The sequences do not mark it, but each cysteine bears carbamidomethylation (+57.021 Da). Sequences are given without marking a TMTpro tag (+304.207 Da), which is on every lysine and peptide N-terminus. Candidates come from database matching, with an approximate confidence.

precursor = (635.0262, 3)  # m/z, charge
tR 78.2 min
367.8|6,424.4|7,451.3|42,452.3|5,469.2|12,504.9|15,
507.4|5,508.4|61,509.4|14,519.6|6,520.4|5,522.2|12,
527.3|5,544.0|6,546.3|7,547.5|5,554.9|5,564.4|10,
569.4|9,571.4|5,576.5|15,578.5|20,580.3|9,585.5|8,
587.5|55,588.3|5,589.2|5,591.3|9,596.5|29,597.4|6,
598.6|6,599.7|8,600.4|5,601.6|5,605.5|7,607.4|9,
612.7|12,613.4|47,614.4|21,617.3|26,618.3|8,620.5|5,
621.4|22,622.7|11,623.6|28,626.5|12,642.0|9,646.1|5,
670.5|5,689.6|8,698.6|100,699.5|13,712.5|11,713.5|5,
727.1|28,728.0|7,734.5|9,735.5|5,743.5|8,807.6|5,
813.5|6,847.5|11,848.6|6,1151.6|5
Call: IQMGIDQTVPLLDR (prob. 0.99)
Calculated monoisotopic mass: 1902.0569 Da | Backbone bonds with an ion: 7 of 13 | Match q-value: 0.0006 | Taxon: Homo sapiens
Peak labels:
576.5	y10-H2O++
585.5	y10++
587.5	b8-H2O++
596.5	b8++
613.4	y5+
614.4	y5+ isotope
646.1	b9++
712.5	y6+
713.5	y6+ isotope
734.5	b4+
735.5	b4+ isotope
743.5	y13++
807.6	b12++
813.5	y7+
847.5	b5+
848.6	b5+ isotope

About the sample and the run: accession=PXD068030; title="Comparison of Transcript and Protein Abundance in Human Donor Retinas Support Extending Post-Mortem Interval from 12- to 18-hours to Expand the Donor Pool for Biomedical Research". The sample comes from Homo sapiens. Experimental condition: material: retina (macular punch inferior to fovea); mixed in multiplex: post-mortem interval 12 h and 18 h, 7 donors; fraction: high pH fraction 27% acetonitrile. For digestion, trypsin was used. Instrument: Orbitrap Eclipse, CID. Fragment tolerance: 0.5 m/z.